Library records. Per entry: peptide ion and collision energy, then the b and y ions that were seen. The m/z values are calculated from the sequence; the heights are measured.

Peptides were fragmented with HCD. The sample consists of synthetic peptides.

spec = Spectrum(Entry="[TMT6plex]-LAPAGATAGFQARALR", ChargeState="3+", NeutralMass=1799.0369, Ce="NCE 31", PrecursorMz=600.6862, masses=[175.12, 343.25, 359.24, 414.29, 582.38, 639.40, 693.88, 710.44, 721.41, 729.40, 756.93, 811.49, 813.47, 939.55], heights=[500, 375, 62, 500, 125, 250, 999, 312, 125, 749, 125, 125, 562, 125], ann=["y1", "b1", "y3", "b2", "b4", "b5", "y14^2", "b6", "b13^2", "y15^2", "b14^2", "b7", "b15^2", "b9"])

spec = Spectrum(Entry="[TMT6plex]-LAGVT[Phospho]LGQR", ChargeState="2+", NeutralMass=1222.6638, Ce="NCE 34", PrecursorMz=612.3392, masses=[175.12, 303.18, 343.25, 360.20, 414.29, 471.31, 473.28, 570.38, 881.42], heights=[689, 110, 779, 380, 390, 310, 999, 390, 40], ann=["y1", "y2", "b1", "y3", "b2", "b3", "y4", "b4", "y8"])

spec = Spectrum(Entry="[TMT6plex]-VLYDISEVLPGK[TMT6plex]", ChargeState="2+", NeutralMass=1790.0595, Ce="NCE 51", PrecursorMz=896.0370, masses=[329.24, 376.28, 433.30, 442.32, 530.35, 605.39, 643.43, 720.41, 833.50, 920.53, 1049.57], heights=[999, 210, 110, 460, 410, 130, 50, 829, 90, 80, 30], ann=["b1", "y1", "y2", "b2", "y3", "b3", "y4", "b4", "b5", "b6", "b7"])

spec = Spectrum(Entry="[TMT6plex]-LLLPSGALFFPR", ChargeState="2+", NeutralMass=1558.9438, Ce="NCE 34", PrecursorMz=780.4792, masses=[175.12, 272.17, 343.25, 419.24, 456.34, 496.27, 566.31, 569.42, 679.39, 750.43, 753.51, 807.45, 810.53, 881.57, 894.48, 991.54, 994.65, 1104.62, 1141.72, 1217.70, 1288.79, 1385.84], heights=[30, 80, 450, 40, 659, 20, 20, 699, 20, 10, 20, 50, 20, 130, 50, 999, 120, 290, 80, 340, 70, 10], ann=["y1", "y2", "b1", "y3", "b2", "y9^2", "y4", "b3", "y5", "y6", "b5", "y7", "b6", "b7", "y8", "y9", "b8", "y10", "b9", "y11", "b10", "b11"])

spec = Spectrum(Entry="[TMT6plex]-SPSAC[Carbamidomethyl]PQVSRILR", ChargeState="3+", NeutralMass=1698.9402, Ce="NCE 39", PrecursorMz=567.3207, masses=[175.12, 288.20, 317.20, 372.25, 401.29, 484.80, 501.29, 564.82, 572.32, 600.34, 643.85, 644.42, 650.34, 692.38, 732.35, 743.49, 763.42, 957.47, 968.60, 1128.63, 1286.70], heights=[999, 120, 539, 30, 140, 140, 659, 60, 829, 50, 90, 40, 90, 390, 400, 50, 40, 50, 150, 50, 40], ann=["y1", "y2", "b1", "y6^2", "y3", "y8^2", "b3", "y9^2", "b4", "y10^2", "y11^2", "y5", "b10^2", "y12^2", "b5", "y6", "b12^2", "b7", "y8", "y9", "y11"])

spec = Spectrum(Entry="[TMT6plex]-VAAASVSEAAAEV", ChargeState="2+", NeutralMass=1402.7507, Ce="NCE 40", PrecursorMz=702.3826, masses=[118.09, 329.24, 400.28, 471.31, 542.35, 629.38, 728.45, 815.48, 944.53, 1015.56], heights=[60, 170, 170, 280, 639, 999, 380, 280, 220, 150], ann=["y1", "b1", "b2", "b3", "b4", "b5", "b6", "b7", "b8", "b9"])

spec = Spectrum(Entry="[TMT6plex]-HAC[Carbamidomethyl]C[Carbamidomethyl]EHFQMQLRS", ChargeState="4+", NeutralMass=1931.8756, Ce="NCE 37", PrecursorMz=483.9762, masses=[106.05, 184.12, 219.64, 262.15, 299.65, 342.15, 367.23, 375.24, 379.67, 391.17, 433.86, 438.27, 444.19, 503.29, 512.72, 523.76, 586.25, 598.30, 634.33, 650.28, 668.30, 715.80, 748.32, 758.33, 762.39, 887.37, 909.46, 1046.52, 1175.56], heights=[20, 290, 40, 110, 120, 190, 819, 310, 130, 50, 150, 330, 330, 490, 999, 90, 200, 160, 699, 200, 70, 50, 40, 110, 410, 559, 250, 60, 30], ann=["y1", "b1^2", "b2^2", "y2", "b3^2", "b6^3", "b1", "y3", "b4^2", "b7^3", "b8^3", "b2", "b5^2", "y4", "b6^2", "y8^2", "b7^2", "b3", "y5", "b8^2", "y10^2", "b9^2", "y11^2", "b4", "y6", "b5", "y7", "y8", "y9"])

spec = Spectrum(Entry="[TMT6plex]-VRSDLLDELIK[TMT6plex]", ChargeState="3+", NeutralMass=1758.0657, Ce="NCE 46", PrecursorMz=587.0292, masses=[243.17, 286.69, 329.24, 344.20, 376.28, 400.75, 457.29, 485.34, 489.36, 514.80, 572.37, 579.32, 602.44, 635.86, 687.40, 731.49, 800.48, 846.51, 913.57, 959.60, 1028.59, 1072.68, 1157.64, 1270.72], heights=[90, 30, 70, 999, 579, 90, 70, 20, 360, 559, 10, 150, 120, 20, 210, 80, 70, 50, 30, 20, 240, 10, 80, 10], ann=["b2^2", "b3^2", "b1", "b4^2", "y1", "b5^2", "b6^2", "b2", "y2", "b7^2", "b3", "b8^2", "y3", "b9^2", "b4", "y4", "b5", "y5", "b6", "y6", "b7", "y7", "b8", "b9"])

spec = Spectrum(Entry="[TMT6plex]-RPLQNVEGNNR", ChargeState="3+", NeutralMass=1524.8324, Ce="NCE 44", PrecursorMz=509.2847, masses=[175.12, 193.64, 289.16, 298.71, 362.74, 386.27, 419.76, 460.23, 469.29, 533.81, 562.32, 589.27, 596.41, 619.35, 676.37, 688.34, 802.38, 838.51, 930.44, 1140.58], heights=[999, 60, 80, 140, 210, 130, 450, 659, 260, 230, 340, 609, 100, 170, 130, 230, 190, 150, 130, 100], ann=["y1", "b1^2", "y2", "b3^2", "b4^2", "b1", "b5^2", "y4", "b6^2", "b7^2", "b8^2", "y5", "b3", "b9^2", "b10^2", "y6", "y7", "b5", "y8", "y10"])

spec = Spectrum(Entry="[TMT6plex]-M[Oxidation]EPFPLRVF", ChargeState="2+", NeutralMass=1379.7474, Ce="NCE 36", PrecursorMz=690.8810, masses=[166.09, 265.15, 377.21, 421.26, 506.25, 558.81, 608.34, 631.39, 750.37, 778.46, 875.51, 960.51, 1004.56], heights=[68, 68, 68, 45, 159, 159, 23, 182, 250, 45, 999, 23, 204], ann=["y1", "y2", "b1", "y3", "b2", "b7^2", "b8^2", "y5", "b4", "y6", "y7", "b6", "y8"])

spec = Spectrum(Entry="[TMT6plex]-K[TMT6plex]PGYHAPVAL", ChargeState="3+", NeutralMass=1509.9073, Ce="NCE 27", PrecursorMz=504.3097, masses=[132.10, 203.14, 294.22, 399.26, 452.79, 470.30, 521.32, 556.83, 587.43, 605.36, 654.90, 690.41], heights=[50, 80, 40, 180, 50, 30, 360, 999, 10, 30, 140, 110], ann=["y1", "y2", "b1^2", "y4", "b4^2", "y5", "b5^2", "b6^2", "b1", "b7^2", "b8^2", "b9^2"])

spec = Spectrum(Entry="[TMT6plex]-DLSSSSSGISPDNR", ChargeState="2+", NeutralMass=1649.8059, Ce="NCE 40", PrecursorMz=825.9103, masses=[175.12, 289.16, 345.20, 404.19, 458.28, 501.24, 545.31, 588.27, 632.35, 701.36, 719.38, 758.38, 806.41, 845.41, 893.44, 932.44, 950.46, 1019.48, 1063.55, 1106.51, 1150.58, 1193.54, 1306.62, 1362.66], heights=[200, 999, 470, 10, 120, 80, 110, 50, 70, 40, 60, 30, 50, 20, 40, 70, 160, 20, 60, 30, 30, 40, 60, 30], ann=["y1", "y2", "b1", "y3", "b2", "y4", "b3", "y5", "b4", "y6", "b5", "y7", "b6", "y8", "b7", "y9", "b8", "y10", "b9", "y11", "b10", "y12", "y13", "b12"])